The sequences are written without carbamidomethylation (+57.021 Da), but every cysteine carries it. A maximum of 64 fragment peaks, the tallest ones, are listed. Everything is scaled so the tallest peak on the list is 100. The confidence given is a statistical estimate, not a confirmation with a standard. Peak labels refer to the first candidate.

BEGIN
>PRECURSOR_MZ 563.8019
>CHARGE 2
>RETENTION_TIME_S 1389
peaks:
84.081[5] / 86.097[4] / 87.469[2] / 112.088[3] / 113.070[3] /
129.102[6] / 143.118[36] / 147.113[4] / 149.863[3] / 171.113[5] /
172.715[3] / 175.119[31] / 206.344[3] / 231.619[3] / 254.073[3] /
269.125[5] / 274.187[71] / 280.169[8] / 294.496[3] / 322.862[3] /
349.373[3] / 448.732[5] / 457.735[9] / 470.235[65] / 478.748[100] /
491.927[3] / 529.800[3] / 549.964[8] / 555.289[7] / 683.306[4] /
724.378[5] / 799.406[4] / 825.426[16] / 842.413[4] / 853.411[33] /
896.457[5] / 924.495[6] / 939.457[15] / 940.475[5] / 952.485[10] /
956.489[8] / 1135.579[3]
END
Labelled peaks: immonium L/I = 86.097 | immonium R-NH3 = 112.088 | a2+ = 143.118 | b2+ = 171.113 | y1+ = 175.119 | int. PGN = 269.125 | y2+ = 274.187 | y8-NH3++ = 470.235 | y8++ = 478.748 | parent-NH3++ = 555.289 | int. PGNERE = 683.306 | b7+ = 724.378 | a8+ = 825.426 | y7-NH3+ = 842.413 | b8+ = 853.411 | y8-NH3+ = 939.457 | b9+ = 952.485 | y8+ = 956.489
Best candidate: GIPGNEREVR
How sure: probable, 90%
PTMs: none | Chemical formula: C46H79N17O16 | Calculated monoisotopic mass: 1125.5891 Da | Share of listed intensity explained: 80% | Observed mass: 1125.589 Da | Stretches of unproven order: G1-I2, P3-R7

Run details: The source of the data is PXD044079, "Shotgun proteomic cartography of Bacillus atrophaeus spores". Taxonomy: Bacillus atrophaeus ATCC 9372. Experimental condition: strain: ATCC 9372; material: spores; extract: SDS-PAGE single band, trypsin digest. Enzymatic digestion was performed using trypsin. Measurements were performed with Q Exactive HF as the instrument.